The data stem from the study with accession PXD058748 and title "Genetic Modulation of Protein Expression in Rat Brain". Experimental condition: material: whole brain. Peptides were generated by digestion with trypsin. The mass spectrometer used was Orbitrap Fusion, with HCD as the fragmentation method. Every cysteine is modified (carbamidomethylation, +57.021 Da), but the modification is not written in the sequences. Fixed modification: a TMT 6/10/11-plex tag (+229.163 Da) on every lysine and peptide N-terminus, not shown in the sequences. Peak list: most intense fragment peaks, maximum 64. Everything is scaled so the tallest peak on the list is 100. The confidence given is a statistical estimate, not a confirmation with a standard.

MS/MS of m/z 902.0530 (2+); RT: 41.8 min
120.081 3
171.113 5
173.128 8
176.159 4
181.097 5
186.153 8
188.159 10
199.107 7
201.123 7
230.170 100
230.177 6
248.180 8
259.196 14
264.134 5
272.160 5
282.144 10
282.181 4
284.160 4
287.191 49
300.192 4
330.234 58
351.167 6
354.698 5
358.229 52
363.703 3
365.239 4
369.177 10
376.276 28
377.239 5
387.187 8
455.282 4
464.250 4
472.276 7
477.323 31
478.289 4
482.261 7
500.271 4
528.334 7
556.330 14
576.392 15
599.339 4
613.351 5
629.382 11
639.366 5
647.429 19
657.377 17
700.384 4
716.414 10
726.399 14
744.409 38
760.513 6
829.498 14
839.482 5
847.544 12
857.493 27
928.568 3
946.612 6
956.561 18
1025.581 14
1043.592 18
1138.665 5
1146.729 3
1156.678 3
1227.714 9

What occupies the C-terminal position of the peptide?
K, lysine.

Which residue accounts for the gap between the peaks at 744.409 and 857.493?
The observed gap, 113.084, agrees with the residue mass of leucine or isoleucine (L/I), 113.084.

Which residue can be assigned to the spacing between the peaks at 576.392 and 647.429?
For a gap of 71.037, the match is alanine (A), with residue mass 71.037.

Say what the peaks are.
internal-AV at 171.11, internal-SL-CO at 173.13, internal-PT-H2O at 181.10, internal-PT at 199.11, internal-SL at 201.12, intact tag at 230.17, a_1 at 259.20, internal-SIA at 272.16, internal-SLV-H2O at 282.18, b_1 at 287.19, internal-SLV at 300.19, a_2 at 330.23, b_2 at 358.23, y_1 at 376.28, internal-PTTS at 387.19, b_3 at 455.28, y_2 at 477.32, internal-PTTSL at 500.27, a_4 at 528.33, b_4 at 556.33, y_3 at 576.39, internal-PTTSLV at 599.34, a_5 at 629.38, b_5-H2O at 639.37, y_4 at 647.43, b_5 at 657.38, a_6 at 716.41, b_6-H2O at 726.40, b_6 at 744.41, y_5 at 760.51, a_7 at 829.50, b_7-H2O at 839.48, y_6 at 847.54, b_7 at 857.49, a_8 at 928.57, y_7 at 946.61, b_8 at 956.56, b_9-H2O at 1025.58, b_9 at 1043.59, b_10-H2O at 1138.67, y_9 at 1146.73, b_10 at 1156.68, b_11 at 1227.71

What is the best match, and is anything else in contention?
GAPTTSLVSIAVTK (high)

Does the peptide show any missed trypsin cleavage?
Missed cleavages: none.

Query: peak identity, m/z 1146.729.
The ion y_9 gives the peak at m/z 1146.729; it corresponds to the last 9 residues (SLVSIAVTK), charge 1+.

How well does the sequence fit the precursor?
The mass error is -0.2 ppm, as the calculated m/z is 902.0532.

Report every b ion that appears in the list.
b1, b2, b3, b4, b5, b6, b7, b8, b9, b10 and b11.